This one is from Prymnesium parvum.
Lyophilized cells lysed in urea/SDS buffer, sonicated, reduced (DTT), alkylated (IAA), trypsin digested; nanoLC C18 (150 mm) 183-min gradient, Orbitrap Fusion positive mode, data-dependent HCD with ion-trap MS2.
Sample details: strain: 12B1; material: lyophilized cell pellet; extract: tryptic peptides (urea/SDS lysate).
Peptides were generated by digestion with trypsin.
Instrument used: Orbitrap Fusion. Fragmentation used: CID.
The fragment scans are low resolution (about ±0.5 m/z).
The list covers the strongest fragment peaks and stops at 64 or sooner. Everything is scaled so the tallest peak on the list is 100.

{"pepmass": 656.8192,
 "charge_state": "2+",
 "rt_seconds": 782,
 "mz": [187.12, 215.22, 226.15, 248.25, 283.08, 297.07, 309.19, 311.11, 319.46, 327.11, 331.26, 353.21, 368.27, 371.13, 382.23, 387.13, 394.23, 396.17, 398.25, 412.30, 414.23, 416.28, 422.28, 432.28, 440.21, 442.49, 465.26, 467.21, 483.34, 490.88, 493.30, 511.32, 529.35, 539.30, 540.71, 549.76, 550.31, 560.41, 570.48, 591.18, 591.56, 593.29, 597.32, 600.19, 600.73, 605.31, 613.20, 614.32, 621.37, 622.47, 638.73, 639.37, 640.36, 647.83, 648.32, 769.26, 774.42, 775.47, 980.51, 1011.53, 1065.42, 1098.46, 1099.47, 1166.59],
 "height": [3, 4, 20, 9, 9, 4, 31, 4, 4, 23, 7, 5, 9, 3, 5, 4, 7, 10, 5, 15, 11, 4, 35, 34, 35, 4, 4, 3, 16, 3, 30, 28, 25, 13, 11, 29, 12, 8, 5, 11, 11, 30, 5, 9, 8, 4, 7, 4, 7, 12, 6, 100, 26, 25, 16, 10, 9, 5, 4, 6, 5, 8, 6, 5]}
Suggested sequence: ITSGGKDDGYATK [99%]
Calculated monoisotopic mass: 1311.6307 Da
Precursor error: -5.2 ppm
Cleavages seen: 8 of 12
Organism: Prymnesium parvum
Measured neutral mass: 1311.624 Da
Interpreted peaks:
y2+ 248.25
y5+ 539.30
y7+ 769.26
y10+ 1011.53
y11+ 1098.46
y11++ 549.76
y12++ 600.19
b2+ 215.22
b5+ 416.28
b8+ 774.42
b11+ 1065.42
b12+ 1166.59
y4-NH3+ 465.26
y8-H2O++ 440.21
b5-H2O+ 398.25
a2+ 187.12
a4+ 331.26
parent-H2O++ 647.83
b8+ isotope 775.47
y11+ isotope 1099.47